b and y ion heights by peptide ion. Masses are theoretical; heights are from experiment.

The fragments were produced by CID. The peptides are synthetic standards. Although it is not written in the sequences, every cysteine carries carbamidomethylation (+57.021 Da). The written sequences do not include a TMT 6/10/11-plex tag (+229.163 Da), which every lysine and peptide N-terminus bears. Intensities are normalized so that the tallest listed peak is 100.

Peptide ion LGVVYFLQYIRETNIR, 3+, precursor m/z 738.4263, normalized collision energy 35
[288.203,3] = y2
[343.254,11] = b1
[394.722,1] = y6++
[400.276,13] = b2
[402.246,3] = y3
[451.264,1] = y7++
[499.344,25] = b3
[503.294,24] = y4
[532.796,3] = y8++
[596.825,3] = y9++
[598.413,46] = b4
[632.336,17] = y5
[653.367,10] = y10++
[726.902,4] = y11++
[761.476,52] = b5
[788.437,1] = y6
[791.471,18] = b11++
[808.433,8] = y12++
[855.993,30] = b12++
[857.967,32] = y13++
[901.521,1] = y7
[906.516,14] = b13++
[907.502,11] = y14++
[908.544,54] = b6
[936.012,100] = y15++
[963.538,96] = b14++
[1020.080,42] = b15++
[1021.628,23] = b7
[1149.687,11] = b8
[1312.750,3] = b9
[1425.834,1] = b10

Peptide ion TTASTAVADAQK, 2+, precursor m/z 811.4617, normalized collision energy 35
[331.218,6] = b1
[376.276,17] = y1
[432.266,9] = b2
[503.303,11] = b3
[504.334,11] = y2
[575.371,100] = y3
[590.335,13] = b4
[690.398,19] = y4
[691.382,20] = b5
[761.435,33] = y5
[762.419,35] = b6
[860.504,22] = y6
[861.488,36] = b7
[931.541,18] = y7
[932.525,22] = b8
[1032.589,14] = y8
[1047.552,87] = b9
[1118.589,7] = b10
[1119.621,21] = y9
[1190.658,9] = y10
[1246.648,8] = b11
[1291.706,14] = y11

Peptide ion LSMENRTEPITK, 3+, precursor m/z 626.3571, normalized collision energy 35
[343.254,7] = b1
[344.234,5] = y4++
[376.276,9] = y1
[430.286,4] = b2
[459.279,1] = y6++
[477.323,21] = y2
[480.760,14] = b6++
[531.284,10] = b7++
[537.329,2] = y7++
[561.327,8] = b3
[590.407,5] = y3
[594.351,98] = y8++
[595.805,100] = b8++
[644.332,1] = b9++
[658.872,2] = y9++
[687.460,84] = y4
[690.369,40] = b4
[700.874,4] = b10++
[724.392,5] = y10++
[751.398,4] = b11++
[767.908,32] = y11++
[804.412,4] = b5
[816.503,6] = y5
[917.551,9] = y6
[1190.604,2] = b8